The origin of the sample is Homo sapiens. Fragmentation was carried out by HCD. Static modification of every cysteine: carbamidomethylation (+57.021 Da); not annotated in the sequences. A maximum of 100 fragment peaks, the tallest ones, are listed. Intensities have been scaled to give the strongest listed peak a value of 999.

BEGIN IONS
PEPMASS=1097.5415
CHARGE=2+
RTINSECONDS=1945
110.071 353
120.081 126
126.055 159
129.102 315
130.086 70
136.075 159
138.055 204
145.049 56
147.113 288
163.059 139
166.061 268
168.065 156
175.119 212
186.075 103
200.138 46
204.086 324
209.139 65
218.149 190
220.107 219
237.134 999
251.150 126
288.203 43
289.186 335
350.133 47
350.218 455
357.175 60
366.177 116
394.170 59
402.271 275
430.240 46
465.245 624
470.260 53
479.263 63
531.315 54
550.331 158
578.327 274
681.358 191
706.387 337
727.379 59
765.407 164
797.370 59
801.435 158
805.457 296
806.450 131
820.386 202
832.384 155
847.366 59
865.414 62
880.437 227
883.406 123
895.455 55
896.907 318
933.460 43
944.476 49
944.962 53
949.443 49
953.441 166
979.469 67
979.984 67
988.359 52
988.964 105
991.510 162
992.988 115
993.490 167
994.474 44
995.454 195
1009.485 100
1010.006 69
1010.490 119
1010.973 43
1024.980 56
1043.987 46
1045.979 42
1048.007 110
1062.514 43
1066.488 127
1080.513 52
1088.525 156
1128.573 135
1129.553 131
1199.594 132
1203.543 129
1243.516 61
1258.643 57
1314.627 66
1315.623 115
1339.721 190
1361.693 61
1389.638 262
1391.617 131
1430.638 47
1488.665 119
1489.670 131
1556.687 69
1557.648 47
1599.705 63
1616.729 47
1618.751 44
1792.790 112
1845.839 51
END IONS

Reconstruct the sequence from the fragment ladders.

A precursor at m/z 1097.5415 with charge 2+ means a neutral mass of 2193.068 Da.

y ions, from the C-terminus, starting at water plus a proton (19.018):
y1 147.113: +128.095 = K
y2 218.149: +71.036 = A
y3 289.186: +71.037 = A
y4 402.271: +113.085 = L/I
y5 531.315: +129.044 = E
y7 765.407: +234.092 = a gap that fits A + Y, or F + S, or H + P (order open)
y8 880.437: +115.030 = D
y9 995.454: +115.017 = maybe D
y10 1066.488: +71.034 = A
y11 1203.543: +137.055 = H
y(n) 1488.665: +285.122 = a gap that this step does not resolve
y(n) 1616.729: +128.064 = Q
Between the last y ion and the whole peptide (MH+): 577.35 = a gap that this step does not resolve

b-ion ladder, read starting at the N-terminus, from a single proton (1.007):
b2 237.134: +236.127 = a gap that fits H + V (order open)
b3 350.218: +113.084 = L/I
b4 465.245: +115.027 = D
b5 578.327: +113.082 = L/I
b6 706.387: +128.060 = Q
b7 805.457: +99.070 = V
b9 991.510: +186.053 = a gap that fits A + D, or E + G (order open)
b10 1128.573: +137.063 = H
b11 1199.594: +71.021 = A
b12 1314.627: +115.033 = maybe D
b(n) 1792.790: +478.163 = a gap that this step does not resolve

Result: {236.127}LDLQV{186.053}HA{115.033}D{234.092}ELAAK, incomplete where a mass is shown. L is written for L/I.

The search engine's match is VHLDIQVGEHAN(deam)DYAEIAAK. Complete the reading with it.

VH weighs 236.127, for the gap of 236.127.
GE weighs 186.064, for the gap of 186.053.
N(deam) weighs 115.027, for the gap of 115.033.
YA weighs 234.100, for the gap of 234.092.
Its calculated mass is 2193.070 Da, and the precursor gives 2193.068.

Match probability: 0.99
Annotation: 110.07 (immonium H) | 129.10 (y1-H2O) | 130.09 (y1-NH3) | 136.08 (immonium Y) | 147.11 (y1) | 200.14 (y2-H2O) | 209.14 (a2) | 218.15 (y2) | 237.13 (b2) | 251.15 (internal HL) | 289.19 (y3) | 350.13 (internal DYA) | 350.22 (b3) | 357.18 (internal DIQ) | 366.18 (internal HLD) | 402.27 (y4) | 465.25 (b4) | 470.26 (internal LDIQ) | 531.32 (y5) | 550.33 (a5) | 578.33 (b5) | 706.39 (b6) | 765.41 (y7) | 805.46 (b7) | 832.38 (b15++) | 865.41 (y16++) | 880.44 (y8) | 896.91 (b16++) | 953.44 (b17++) | 979.47 (y18++) | 979.98 (b18-H2O++) | 988.96 (b18++) | 991.51 (b9) | 995.45 (y9) | 1048.01 (y19++) | 1066.49 (y10) | 1088.53 (parent-H2O++) | 1128.57 (b10) | 1199.59 (b11) | 1203.54 (y11) | 1314.63 (b12) | 1389.64 (y13) | 1488.67 (y14) | 1489.67 (y14 isotope) | 1599.71 (y15-NH3) | 1616.73 (y15) | 1792.79 (b16)